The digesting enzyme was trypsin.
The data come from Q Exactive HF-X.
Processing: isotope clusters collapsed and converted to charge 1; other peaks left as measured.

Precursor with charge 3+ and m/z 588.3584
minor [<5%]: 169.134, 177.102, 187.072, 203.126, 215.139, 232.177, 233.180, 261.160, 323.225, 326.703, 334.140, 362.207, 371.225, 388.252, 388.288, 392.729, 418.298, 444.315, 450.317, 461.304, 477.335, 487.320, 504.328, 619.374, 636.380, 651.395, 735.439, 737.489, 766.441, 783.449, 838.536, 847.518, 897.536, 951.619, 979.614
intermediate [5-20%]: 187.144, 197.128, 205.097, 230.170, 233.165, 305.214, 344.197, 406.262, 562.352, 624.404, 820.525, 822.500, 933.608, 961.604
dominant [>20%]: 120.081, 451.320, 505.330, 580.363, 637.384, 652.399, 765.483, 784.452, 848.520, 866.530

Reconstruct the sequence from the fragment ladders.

The precursor has m/z 588.3584 and charge 3+, which gives a neutral mass of 1762.053 Da.

For the y series, read from the C-terminus and start from water plus a proton (19.018):
y1 451.320: +432.302 = K(+304.21)
y2 580.363: +129.043 = E
y3 637.384: +57.021 = G
y4 784.452: +147.068 = F
y5 897.536: +113.084 = L/I
From the last y ion to the intact peptide (MH+): 865.52 = a gap, not read here

b series (read from the N-terminus; start 1.007, a proton):
b1 406.262: +405.255 = T with the terminal +304.21
b2 505.330: +99.068 = V
b3 652.399: +147.069 = F
b4 765.483: +113.084 = L/I
b5 866.530: +101.047 = T
b6 979.614: +113.084 = L/I

With a calculated mass of 1762.053 Da, [TMTpro]-TVFLTLFGEK[TMTpro] is the matched peptide. The mass differences alone cannot distinguish L from I.

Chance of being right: 0.99
Explained peaks: 120.08 [immonium F], 177.10 [internal FG-CO], 187.07 [internal GE], 187.14 [internal LT-CO], 197.13 [internal LT-H2O], 205.10 [internal FG], 215.14 [internal LT], 233.17 [internal FL-CO], 261.16 [internal FL], 305.21 [intact tag], 334.14 [internal FGE], 344.20 [internal FLT-H2O], 362.21 [internal FLT], 371.23 [y7^3], 392.73 [y4^2], 406.26 [b1], 451.32 [y1], 477.34 [a2], 487.32 [b2-H2O], 505.33 [b2], 562.35 [y2-H2O], 580.36 [y2], 619.37 [y3-H2O], 624.40 [a3], 637.38 [y3], 652.40 [b3], 737.49 [a4], 765.48 [b4], 766.44 [y4-H2O], 784.45 [y4], 838.54 [a5], 848.52 [b5-H2O], 866.53 [b5], 897.54 [y5], 951.62 [a6], 961.60 [b6-H2O], 979.61 [b6]